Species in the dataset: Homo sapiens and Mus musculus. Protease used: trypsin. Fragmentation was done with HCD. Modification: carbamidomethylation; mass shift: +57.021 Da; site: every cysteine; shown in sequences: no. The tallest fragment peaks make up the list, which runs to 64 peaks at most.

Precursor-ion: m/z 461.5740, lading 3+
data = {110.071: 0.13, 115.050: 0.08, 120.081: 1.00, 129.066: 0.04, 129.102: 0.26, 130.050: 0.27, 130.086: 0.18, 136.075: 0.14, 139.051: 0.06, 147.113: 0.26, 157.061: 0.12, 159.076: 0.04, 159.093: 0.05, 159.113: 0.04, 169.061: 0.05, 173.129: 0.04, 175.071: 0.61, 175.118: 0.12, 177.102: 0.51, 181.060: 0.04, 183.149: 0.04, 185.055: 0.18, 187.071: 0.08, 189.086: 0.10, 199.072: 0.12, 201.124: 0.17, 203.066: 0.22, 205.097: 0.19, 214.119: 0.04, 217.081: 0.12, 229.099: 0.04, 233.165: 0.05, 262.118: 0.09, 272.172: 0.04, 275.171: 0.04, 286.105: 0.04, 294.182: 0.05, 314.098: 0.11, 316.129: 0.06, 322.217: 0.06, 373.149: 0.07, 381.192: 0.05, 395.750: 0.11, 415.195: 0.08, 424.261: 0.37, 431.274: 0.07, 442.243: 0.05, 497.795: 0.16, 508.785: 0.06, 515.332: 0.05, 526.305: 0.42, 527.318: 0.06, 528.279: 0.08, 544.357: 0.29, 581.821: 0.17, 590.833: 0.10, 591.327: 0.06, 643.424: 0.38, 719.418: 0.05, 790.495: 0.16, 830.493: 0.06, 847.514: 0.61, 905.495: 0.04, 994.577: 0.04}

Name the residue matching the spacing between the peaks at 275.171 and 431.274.
The separation is 156.103, consistent with arginine (R) at residue mass 156.101.

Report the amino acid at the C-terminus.
Lysine, K.

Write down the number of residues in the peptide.
It contains 13 residues.

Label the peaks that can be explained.
147.113 (y1 +K) | 275.171 (y3 +GA) | 431.274 (y4 +R) | 544.357 (y5 +L) | 643.424 (y6 +V) | 322.217 (y6^2) | 790.495 (y7 +F) | 395.750 (y7^2) | 847.514 (y8 +G) | 424.261 (y8^2) | 994.577 (y9 +F) | 497.795 (y9^2) | 526.305 (y10^2 +G) | 590.833 (y11^2 +E) | 203.066 (b2 +DS) | 129.102 (y1-18) | 130.086 (y1-17) | 201.124 (y2-17) | 830.493 (y8-17) | 581.821 (y11-18^2) | 185.055 (b2-18) | 314.098 (b3-18) | 175.071 (a2) | 129.066 (internal GA) | 159.076 (internal EG-28) | 169.061 (internal EG-18) | 177.102 (internal GF-28) | 187.071 (internal EG) | 189.086 (internal SE-28) | 199.072 (internal SE-18) | 205.097 (internal GF) | 217.081 (internal SE) | 262.118 (internal GFG) | 120.081 (Imm-F)

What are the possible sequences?
DSEGFGFVLRGAK - 0.99

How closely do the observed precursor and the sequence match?
Using the theoretical m/z of 461.5736, one obtains an error of +0.8 ppm.